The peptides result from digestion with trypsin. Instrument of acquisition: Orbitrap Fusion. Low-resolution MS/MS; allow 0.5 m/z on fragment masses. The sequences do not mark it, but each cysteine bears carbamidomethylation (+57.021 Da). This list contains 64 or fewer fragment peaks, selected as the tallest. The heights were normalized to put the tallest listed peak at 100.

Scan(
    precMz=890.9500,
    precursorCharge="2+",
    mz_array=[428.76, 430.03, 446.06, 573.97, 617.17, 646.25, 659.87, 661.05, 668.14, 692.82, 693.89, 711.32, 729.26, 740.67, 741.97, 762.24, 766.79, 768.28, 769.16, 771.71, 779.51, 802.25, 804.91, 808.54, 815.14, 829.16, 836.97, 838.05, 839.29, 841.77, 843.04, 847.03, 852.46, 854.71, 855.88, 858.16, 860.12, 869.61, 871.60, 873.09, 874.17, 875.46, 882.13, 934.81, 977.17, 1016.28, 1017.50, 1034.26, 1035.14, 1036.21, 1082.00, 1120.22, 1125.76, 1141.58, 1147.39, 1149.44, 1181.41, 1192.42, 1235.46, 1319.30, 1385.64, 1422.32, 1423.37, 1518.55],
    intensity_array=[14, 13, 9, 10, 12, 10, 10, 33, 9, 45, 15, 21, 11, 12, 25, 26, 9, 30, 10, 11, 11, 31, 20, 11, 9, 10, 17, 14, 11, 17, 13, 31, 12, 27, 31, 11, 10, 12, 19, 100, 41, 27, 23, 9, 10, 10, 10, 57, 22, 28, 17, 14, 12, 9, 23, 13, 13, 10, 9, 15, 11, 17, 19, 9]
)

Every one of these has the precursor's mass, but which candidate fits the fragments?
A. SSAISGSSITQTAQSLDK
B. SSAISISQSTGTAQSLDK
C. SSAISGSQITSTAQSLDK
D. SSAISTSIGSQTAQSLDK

Answer: D, SSAISTSIGSQTAQSLDK. A count of matched b and y ions gives 9 for A, 10 for B, 9 for C and 13 for D.

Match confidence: confident
Peak labels:
873.09	b10-H2O or y8-NH3
1034.26	y10
661.05	y6
847.03	y17++
768.28	y15++
762.24	y7
1147.39	y11
1035.14	y10 isotope
1422.32	y14
1319.30	b14
1120.22	b12
729.26	b8-H2O
1016.28	y10-H2O
977.17	y9
668.14	y13++
1518.55	y15-NH3
446.06	b5